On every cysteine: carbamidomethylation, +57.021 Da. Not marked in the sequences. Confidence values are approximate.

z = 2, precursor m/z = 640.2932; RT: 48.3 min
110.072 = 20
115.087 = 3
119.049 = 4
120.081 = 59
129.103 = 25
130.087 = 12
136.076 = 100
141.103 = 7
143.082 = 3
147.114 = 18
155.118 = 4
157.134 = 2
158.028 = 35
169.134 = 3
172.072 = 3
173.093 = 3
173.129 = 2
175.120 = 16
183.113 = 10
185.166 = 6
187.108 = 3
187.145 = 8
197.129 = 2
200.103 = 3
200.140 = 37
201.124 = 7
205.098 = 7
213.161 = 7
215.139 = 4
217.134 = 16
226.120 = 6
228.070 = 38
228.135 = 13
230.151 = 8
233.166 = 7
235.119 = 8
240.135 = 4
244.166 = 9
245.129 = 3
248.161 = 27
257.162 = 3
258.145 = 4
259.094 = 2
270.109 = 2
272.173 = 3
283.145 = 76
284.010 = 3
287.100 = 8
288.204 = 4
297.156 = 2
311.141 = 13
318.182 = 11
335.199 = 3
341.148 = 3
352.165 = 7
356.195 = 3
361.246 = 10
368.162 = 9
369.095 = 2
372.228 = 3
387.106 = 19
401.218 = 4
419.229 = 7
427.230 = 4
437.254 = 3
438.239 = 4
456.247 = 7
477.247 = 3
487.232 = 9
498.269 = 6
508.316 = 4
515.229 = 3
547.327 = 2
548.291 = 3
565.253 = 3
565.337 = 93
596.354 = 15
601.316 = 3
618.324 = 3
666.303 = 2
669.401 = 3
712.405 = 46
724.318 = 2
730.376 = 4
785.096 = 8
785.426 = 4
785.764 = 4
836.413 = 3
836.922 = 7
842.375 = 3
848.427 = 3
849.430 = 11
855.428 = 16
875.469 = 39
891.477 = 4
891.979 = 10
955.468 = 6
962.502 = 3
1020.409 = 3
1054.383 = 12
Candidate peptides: {"[+43.0058]-NSCYFGFITK": 0.99}
Elemental formula: C58H82N14O17S
Monoisotopic mass: 1278.5703 Da
Error: +1.2 ppm
Source protein: C-Jun-amino-terminal kinase-interacting protein 2 (MAPK8IP2, Q13387)
Protein's organism: Homo sapiens
Neutral mass: 1278.572 Da
Order not fixed by the main ion series: N1-C3
Interpreted peaks: 147.114 = y(1), 248.161 = y(2), 361.246 = y(3), 508.316 = y(4), 565.337 = y(5), 712.405 = y(6), 875.469 = y(7), 438.239 = y(7) 2+, 129.103 = y(1)-H2O, 130.087 = y(1)-NH3, 230.151 = y(2)-H2O, 547.327 = y(5)-H2O, 387.106 = b(3)-H2O, 318.182 = int GFI, 352.165 = int FGF, 368.162 = int YFG, 419.229 = int GFIT, 515.229 = int YFGF, 120.081 = immonium F, 136.076 = immonium Y

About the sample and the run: Organism of origin: Homo sapiens. Proteolysis: trypsin. Ion dissociation was performed by HCD.